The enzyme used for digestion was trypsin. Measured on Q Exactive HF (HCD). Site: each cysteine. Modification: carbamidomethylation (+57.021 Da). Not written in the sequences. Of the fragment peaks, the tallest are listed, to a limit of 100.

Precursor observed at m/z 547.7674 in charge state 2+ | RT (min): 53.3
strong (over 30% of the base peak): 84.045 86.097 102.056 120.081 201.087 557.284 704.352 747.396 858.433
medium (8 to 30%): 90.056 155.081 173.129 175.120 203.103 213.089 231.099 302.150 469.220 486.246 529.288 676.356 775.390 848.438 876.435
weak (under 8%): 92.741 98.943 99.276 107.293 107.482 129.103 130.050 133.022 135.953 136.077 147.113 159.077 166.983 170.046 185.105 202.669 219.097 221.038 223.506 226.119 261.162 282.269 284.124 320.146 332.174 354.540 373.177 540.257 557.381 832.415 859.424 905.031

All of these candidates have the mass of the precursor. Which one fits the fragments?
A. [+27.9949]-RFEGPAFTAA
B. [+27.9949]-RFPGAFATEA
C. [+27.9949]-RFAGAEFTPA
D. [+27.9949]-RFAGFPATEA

[+27.9949]-RFPGAFATEA, choice B. Matched ions (b and y): 3 for A, 10 for B, 3 for C and 8 for D.

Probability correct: 0.90
Identified fragments:
84.045 → imm. E-H2O
90.056 → y_1
102.056 → imm. E
120.081 → imm. F
155.081 → int. PG
185.105 → b_1
201.087 → y_2-H2O
203.103 → int. TE-CO
213.089 → int. TE-H2O
219.097 → y_2
226.119 → int. PGA
231.099 → int. TE
302.150 → int. FPG
320.146 → y_3
332.174 → b_2
373.177 → y_4-H2O
469.220 → b_4-NH3
486.246 → b_4
529.288 → a_5
540.257 → b_5-NH3
557.284 → b_5
676.356 → a_6
704.352 → b_6
747.396 → a_7
775.390 → b_7
848.438 → a_8
858.433 → b_8-H2O
859.424 → b_8-NH3
876.435 → b_8